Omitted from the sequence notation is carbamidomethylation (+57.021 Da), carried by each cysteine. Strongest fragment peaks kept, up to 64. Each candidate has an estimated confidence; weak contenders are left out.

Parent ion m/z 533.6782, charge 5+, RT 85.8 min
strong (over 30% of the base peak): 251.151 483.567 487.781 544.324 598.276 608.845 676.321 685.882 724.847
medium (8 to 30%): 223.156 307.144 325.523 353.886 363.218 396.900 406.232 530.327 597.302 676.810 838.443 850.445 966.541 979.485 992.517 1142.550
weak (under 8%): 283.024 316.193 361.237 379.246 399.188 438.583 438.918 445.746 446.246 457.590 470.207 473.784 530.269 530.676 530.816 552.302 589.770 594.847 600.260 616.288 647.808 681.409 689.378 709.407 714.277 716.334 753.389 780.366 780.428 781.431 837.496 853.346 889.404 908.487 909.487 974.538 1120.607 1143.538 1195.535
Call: HLKPGDRVAIEPGVPREVDEYCK - 99%
Mods: only the fixed ones
Elemental formula: C116H186N34O36S
Calculated mass: 2663.3490 Da
Intensity explained: 72%
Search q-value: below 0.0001
Source protein: Sorbitol dehydrogenase (Sord, Q64442)
Protein positions: 85-107
Organism: Mus musculus
Neutral mass: 2663.355 Da
Order not shown by the fragments: H1-L2, P4-A9, P15-V18, C22-K23
Labelled peaks: {"y2 +CK": 307.144, "y3 +Y": 470.207, "y5 +DE": 714.277, "y9": 1195.535, "y9++": 598.276, "y9+++": 399.188, "y10++ +V": 647.808, "y11++ +G": 676.321, "y12++ +P": 724.847, "y12+++": 483.567, "b2 +HL": 251.151, "b3 +K": 379.246, "b9++": 487.781, "b9+++": 325.523, "b10++ +I": 544.324, "b10+++": 363.218, "b11++ +E": 608.845, "b11+++": 406.232, "b12+++ +P": 438.583, "b13++ +G": 685.882, "b13+++": 457.590, "b19+++": 689.378, "y12-NH3++": 716.334, "y13-H2O++": 780.366, "b3-H2O": 361.237, "a2": 223.156, "parent-NH3^5": 530.269, "internal PREVD": 597.302, "b12+++ iso1": 438.918}

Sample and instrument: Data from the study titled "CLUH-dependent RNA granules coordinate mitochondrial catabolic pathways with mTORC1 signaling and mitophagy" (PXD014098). Sample origin: Mus musculus. The sample: material: primary hepatocytes; genotype: liver-specific Cluh knockout. Enzyme used for proteolysis: trypsin. How were the spectra acquired? On Q Exactive, using HCD.